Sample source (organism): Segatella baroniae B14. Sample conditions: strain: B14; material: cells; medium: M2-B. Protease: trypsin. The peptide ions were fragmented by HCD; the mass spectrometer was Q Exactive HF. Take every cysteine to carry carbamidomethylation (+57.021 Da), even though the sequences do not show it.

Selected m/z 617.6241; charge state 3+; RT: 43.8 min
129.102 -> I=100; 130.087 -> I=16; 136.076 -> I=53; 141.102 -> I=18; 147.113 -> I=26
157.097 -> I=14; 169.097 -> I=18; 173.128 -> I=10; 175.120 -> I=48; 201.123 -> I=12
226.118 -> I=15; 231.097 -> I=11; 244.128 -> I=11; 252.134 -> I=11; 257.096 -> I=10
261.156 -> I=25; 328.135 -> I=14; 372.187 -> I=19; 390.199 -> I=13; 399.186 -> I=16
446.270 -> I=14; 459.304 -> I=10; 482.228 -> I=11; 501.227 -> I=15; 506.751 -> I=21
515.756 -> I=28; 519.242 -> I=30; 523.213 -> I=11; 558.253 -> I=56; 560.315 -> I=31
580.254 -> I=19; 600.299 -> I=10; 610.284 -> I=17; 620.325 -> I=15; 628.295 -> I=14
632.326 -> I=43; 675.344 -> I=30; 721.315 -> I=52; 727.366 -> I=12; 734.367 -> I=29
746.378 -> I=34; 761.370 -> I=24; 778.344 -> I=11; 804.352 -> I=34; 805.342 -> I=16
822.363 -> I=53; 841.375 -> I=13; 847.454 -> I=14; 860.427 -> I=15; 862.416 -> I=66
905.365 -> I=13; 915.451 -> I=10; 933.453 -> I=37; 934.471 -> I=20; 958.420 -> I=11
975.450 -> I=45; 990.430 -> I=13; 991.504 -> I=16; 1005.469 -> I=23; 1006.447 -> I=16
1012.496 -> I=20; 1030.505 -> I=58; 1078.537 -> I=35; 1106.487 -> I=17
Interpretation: QVSETTVMDNADNATVR
Assignment confidence: 99%
Modified residues: none
Matched intensity: 18%
Cleavages seen: 8 of 16
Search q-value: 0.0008
Protein match: Putative lipoprotein (PBR_1365, D8DUP2)
Organism: Segatella baroniae
Neutral mass: 1849.850 Da
Residues the ladder does not order: Q1-V7, A14-V16
Annotated peaks: 175.120 y1 | 975.450 y9 | 746.378 y7 | 560.315 y5 | 675.344 y6 | 1106.487 y10 | 860.427 y8 | 446.270 y4 | 628.295 b6-H2O | 727.366 b7-H2O | 958.420 y9-NH3